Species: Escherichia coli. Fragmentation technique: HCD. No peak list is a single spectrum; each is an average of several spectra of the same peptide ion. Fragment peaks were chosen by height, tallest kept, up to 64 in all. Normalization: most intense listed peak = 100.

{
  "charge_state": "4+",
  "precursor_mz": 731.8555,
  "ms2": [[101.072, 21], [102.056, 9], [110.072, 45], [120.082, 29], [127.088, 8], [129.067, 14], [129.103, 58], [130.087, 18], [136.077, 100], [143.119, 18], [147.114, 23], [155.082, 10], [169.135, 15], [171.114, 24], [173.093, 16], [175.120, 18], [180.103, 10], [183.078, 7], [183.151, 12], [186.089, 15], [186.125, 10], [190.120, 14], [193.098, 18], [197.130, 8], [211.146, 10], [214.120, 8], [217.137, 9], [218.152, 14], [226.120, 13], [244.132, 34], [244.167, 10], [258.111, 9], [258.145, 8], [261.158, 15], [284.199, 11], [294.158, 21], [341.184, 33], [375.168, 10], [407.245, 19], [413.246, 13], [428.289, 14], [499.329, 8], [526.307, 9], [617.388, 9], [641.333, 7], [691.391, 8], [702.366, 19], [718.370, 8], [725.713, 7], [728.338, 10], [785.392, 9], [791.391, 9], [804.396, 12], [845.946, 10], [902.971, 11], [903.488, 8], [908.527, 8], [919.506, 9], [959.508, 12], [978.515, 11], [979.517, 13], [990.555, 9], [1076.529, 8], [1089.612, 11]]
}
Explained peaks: 147.114 y1, 526.307 y4, 641.333 y5, 804.396 y6, 183.078 b2, 728.338 b13^2, 129.103 y1-18, 130.087 y1-17, 258.145 y2-18, 791.391 y12-17^2, 155.082 a2, 102.056 immonium E, 110.072 immonium H, 120.082 immonium F, 136.077 immonium Y
Peptide candidates: {"Q[Gln->pyro-Glu]AGYDASHPLRFELFYNKYDLHEK": 0.90}
Chemical formula: C136H190N34O39 | Cleavages seen: 6 of 23 | Source protein: Probable deoxycholate-binding periplasmic protein YgiS (ygiS, Q46863) | Position in protein: 368-391 | Species: Escherichia coli | Order not fixed by the main ion series: Q1-A2, G3-E13, L14-K18, L21-E23